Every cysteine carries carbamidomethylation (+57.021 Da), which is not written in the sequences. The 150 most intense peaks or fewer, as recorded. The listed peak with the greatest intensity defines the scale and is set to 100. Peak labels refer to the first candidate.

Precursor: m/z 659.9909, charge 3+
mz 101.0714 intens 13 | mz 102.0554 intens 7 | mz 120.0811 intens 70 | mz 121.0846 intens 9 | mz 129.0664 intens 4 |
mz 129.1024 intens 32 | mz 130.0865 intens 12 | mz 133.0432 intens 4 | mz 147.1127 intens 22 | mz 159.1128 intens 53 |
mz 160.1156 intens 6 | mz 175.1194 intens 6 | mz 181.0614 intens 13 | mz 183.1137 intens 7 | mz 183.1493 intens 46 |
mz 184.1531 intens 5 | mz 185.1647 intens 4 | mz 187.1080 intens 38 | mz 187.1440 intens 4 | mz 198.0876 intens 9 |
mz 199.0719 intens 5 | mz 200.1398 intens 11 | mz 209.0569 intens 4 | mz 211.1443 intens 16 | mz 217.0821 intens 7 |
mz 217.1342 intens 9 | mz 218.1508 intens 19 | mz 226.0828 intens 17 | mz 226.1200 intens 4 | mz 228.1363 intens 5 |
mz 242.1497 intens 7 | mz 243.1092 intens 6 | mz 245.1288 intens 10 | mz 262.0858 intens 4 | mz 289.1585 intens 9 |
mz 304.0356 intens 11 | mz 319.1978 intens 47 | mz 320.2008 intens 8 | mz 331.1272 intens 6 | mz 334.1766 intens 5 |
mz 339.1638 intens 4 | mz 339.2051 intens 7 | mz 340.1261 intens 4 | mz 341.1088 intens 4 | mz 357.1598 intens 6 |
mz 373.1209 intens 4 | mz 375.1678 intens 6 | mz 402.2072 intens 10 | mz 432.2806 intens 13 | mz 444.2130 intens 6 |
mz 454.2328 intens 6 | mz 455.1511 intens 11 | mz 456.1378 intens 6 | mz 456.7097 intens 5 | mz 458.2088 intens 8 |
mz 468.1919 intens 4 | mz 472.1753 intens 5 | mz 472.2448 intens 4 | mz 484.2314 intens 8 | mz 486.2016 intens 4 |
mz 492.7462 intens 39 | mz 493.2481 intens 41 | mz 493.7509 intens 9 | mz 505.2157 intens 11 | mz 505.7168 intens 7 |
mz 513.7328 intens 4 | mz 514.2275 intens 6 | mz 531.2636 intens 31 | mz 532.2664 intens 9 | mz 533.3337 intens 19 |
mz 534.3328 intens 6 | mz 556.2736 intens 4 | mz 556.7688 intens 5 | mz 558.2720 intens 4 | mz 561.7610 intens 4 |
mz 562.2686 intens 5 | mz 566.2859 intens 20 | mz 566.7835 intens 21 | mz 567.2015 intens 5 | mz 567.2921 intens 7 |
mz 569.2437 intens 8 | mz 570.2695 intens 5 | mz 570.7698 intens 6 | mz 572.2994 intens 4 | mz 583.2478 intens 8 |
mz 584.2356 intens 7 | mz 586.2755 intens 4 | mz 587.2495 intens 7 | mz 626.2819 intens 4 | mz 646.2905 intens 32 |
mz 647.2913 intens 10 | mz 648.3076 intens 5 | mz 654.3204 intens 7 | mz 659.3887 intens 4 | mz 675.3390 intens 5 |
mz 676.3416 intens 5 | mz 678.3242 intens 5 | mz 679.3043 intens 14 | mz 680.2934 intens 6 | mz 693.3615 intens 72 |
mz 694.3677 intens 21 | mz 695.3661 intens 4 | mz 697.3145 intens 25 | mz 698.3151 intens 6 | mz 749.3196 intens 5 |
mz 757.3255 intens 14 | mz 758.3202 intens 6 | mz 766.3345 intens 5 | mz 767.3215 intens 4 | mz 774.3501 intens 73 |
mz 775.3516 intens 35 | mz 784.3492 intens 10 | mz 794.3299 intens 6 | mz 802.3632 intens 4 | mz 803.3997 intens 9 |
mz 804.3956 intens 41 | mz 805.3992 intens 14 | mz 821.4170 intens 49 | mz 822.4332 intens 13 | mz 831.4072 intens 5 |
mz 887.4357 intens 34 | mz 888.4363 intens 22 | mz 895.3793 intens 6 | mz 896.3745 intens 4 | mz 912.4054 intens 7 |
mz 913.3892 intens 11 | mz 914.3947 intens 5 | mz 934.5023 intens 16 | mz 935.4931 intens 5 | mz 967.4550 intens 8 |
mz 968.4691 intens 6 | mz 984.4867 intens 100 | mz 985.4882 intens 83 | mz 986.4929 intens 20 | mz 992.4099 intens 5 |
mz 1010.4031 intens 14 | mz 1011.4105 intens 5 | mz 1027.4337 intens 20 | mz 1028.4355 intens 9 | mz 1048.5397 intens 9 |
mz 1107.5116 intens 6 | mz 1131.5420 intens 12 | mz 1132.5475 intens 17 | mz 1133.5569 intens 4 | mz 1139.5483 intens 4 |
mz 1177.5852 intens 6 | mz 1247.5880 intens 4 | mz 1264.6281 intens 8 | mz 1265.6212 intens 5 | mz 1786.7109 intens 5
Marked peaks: y1 at 147.1127; y2 at 218.1508; y3 at 319.1978; y4 at 432.2806; y5 at 533.3337; y6 at 693.3615; y7 at 821.4170; y8 at 934.5023; y9 at 1048.5397; y10 at 1177.5852; y11 at 1264.6281; b2 at 243.1092; y1-H2O at 129.1024; y1-NH3 at 130.0865; y2-H2O at 200.1398; y6-H2O at 675.3390; y6-NH3 at 676.3416; y7-H2O at 803.3997; y7-NH3 at 804.3956; y7-H2O^2 at 402.2072; y11-NH3 at 1247.5880; b2-NH3 at 226.0828; b3-H2O at 340.1261; b3-NH3 at 341.1088; b4-H2O at 455.1511; b4-NH3 at 456.1378; b5-H2O at 583.2478; b5-NH3 at 584.2356; b6-NH3 at 697.3145; b7-NH3 at 784.3492; b8-H2O at 912.4054; b8-NH3 at 913.3892; b8-H2O^2 at 456.7097; b9-NH3 at 1027.4337; b9-H2O^2 at 513.7328; b9-NH3^2 at 514.2275; b10-H2O at 1139.5483; b10-H2O^2 at 570.2695; b10-NH3^2 at 570.7698; a1 at 101.0714; parent-NH3^3 at 654.3204; int(SEN) at 331.1272; int(CTI-H2O) at 357.1598; int(CTI) at 375.1678; immonium E at 102.0554; immonium C(cam) at 133.0432; y3 iso1 at 320.2008; y5 iso1 at 534.3328; y6 iso1 at 694.3677; y6 iso2 at 695.3661; b6-NH3 iso1 at 698.3151; y7-NH3 iso1 at 805.3992; b8-NH3 iso1 at 914.3947; b9-NH3 iso1 at 1028.4355; y11 iso1 at 1265.6212
Candidate peptides:
1. QNDDKLSENLQCTITAK: very high, 99%
Modifications: only the fixed ones; Formula: C80H136N24O32S; Calculated monoisotopic mass: 1976.9473 Da; Precursor error: +1.8 ppm; Share of listed intensity explained: 35%; Bonds covered: 12 of 16; Neutral mass: 1976.951 Da; Order taken from the database: Q1-N2, D3-L6
Likely also present: SVFPIQDNQNR/2 at m/z 659.33, with y1 at 175.1194; b2 at 187.1080; b3 at 334.1766; y4 at 531.2636; y5 at 646.2905; y6 at 774.3501; y7 at 887.4357; y8 at 984.4867

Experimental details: The analysed material came from Helicobacter cinaedi CCUG 18818 = ATCC BAA-847. Enzymatic digestion was performed using trypsin. The data come from Q Exactive HF.